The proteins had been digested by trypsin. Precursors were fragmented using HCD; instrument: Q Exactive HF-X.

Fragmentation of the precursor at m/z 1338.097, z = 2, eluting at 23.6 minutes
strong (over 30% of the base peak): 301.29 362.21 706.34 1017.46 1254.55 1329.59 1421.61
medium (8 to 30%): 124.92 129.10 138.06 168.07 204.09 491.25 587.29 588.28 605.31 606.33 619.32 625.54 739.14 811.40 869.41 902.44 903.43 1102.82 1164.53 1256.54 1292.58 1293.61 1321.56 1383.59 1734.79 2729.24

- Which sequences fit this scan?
  KFQNSPAEDFQEPC(+57.02)QYSQESQK
Match probability: 0.99

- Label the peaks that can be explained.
  1254.55 -> y10+; 1421.61 -> b12+; 1329.59 -> parent-NH3++; 706.34 -> y6+; 362.21 -> y3+; 1017.46 -> b9+; 491.25 -> y4+; 605.31 -> b5+; 869.41 -> y7+; 588.28 -> b5-NH3+; 1292.58 -> b11+; 1383.59 -> y11+; 587.29 -> b5-H2O+; 1256.54 -> b21-NH3++; 619.32 -> y5+; 1164.53 -> b10+; 902.44 -> b8+; 129.10 -> y1-H2O+

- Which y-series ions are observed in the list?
  y3, y4, y5, y6, y7, y10 and y11.

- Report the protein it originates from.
  Interleukin-6 receptor subunit alpha (IL6R, P08887), residues 152 to 173.

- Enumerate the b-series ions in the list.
  b5, b8, b9, b10, b11 and b12.

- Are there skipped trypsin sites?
  missed=1; after K1.